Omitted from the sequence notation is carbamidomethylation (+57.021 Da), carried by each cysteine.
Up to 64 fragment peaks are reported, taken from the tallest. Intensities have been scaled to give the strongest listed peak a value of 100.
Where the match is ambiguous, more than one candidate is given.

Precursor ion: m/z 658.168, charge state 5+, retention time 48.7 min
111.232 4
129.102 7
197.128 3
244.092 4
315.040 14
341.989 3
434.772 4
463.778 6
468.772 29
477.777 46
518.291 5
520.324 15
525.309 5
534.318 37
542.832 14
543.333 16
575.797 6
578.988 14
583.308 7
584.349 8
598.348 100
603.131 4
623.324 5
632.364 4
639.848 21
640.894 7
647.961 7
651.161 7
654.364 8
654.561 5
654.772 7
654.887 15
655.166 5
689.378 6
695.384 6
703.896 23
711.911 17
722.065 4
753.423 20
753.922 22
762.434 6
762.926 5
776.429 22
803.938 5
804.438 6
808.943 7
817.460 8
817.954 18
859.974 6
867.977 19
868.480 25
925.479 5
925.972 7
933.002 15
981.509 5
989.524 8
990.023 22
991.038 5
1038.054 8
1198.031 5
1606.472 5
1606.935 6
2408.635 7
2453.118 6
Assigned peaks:
583.308 y8++
639.848 y9++
703.896 y10++
753.423 y11++
817.460 y12++
867.977 y13++
578.988 y13+++
989.524 y15++
477.777 b9++
534.318 b10++
598.348 b11++
654.887 b12++
711.911 b13++
776.429 b14++
129.102 y1-H2O
695.384 y10-NH3++
808.943 y12-NH3++
468.772 b9-H2O++
525.309 b10-H2O++
817.954 b15-H2O++
654.364 p-H2O^5
654.561 p-NH3^5
244.092 int. NE
753.922 y11++ isotope
868.480 y13++ isotope
990.023 y15++ isotope
Shortlist:
1. ARRVEIAASLQLNETQVKIWFQNRRMK via the M+1 peak: 90%
PTMs: none; Bond coverage: 11 of 26; Source protein: Homeobox protein Hox-A1 (HOXA1, P49639); Residues: 257-283; Precursor neutral mass: 3285.804 Da (M+1 peak); Order not shown by the fragments: A1-S9, W20-K27

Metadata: Species sampled: Homo sapiens. enzyme=trypsin. Ion dissociation was performed by HCD.